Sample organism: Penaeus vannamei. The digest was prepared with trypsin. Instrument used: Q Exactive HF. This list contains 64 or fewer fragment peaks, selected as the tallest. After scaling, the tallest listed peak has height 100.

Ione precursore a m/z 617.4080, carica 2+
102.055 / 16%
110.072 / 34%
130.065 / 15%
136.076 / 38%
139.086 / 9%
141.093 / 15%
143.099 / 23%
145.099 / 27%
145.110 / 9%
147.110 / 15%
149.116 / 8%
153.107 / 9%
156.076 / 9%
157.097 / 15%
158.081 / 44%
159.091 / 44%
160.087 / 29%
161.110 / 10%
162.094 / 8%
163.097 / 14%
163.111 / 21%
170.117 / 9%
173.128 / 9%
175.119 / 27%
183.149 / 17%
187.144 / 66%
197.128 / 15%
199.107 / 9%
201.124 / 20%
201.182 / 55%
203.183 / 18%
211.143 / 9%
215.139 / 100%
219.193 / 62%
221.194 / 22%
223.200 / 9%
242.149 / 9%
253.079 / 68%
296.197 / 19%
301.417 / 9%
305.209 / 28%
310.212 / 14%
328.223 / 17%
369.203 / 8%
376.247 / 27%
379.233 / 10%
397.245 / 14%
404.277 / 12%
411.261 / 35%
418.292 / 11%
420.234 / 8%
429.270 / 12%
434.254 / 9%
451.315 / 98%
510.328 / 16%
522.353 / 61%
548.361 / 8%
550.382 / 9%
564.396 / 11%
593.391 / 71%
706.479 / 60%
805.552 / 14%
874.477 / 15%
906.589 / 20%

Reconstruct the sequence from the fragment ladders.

For precursor m/z 617.4080 and charge 2+: neutral mass 1232.801 Da.

Take water plus a proton (19.018) as the start and read the y series from the C-terminus:
y1 451.315: +432.297 = K(+304.21)
y2 522.353: +71.038 = A
y3 593.391: +71.038 = A
y4 706.479: +113.088 = L/I
y5 805.552: +99.073 = V
y6 906.589: +101.037 = T
Interval from the last y ion to the full peptide (MH+): 327.22 = a stretch of undetermined residues

b ladder from the N-terminus, baseline proton = 1.007:
b2 215.139: +214.132 = a gap, perhaps L/I + T
b3 328.223: +113.084 = L/I
b4 429.270: +101.047 = T

Combined: [214.132 Da]LTVLAAK(itraq8). These steps give only the mass of each gap. Each L may be isoleucine.

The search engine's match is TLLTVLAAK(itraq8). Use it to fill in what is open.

TL weighs 214.132, for the gap of 214.132.
Whole peptide: calculated 1232.801 Da, measured 1232.801.

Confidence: very high
Fragment matches:
215.139: b_2+
451.315: y_1+
593.391: y_3+
187.144: a_2+
522.353: y_2+
706.479: y_4+
411.261: b_4-H2O+
906.589: y_6+
328.223: b_3+
510.328: b_5-H2O+
197.128: b_2-H2O+
805.552: y_5+
310.212: b_3-H2O+
429.270: b_4+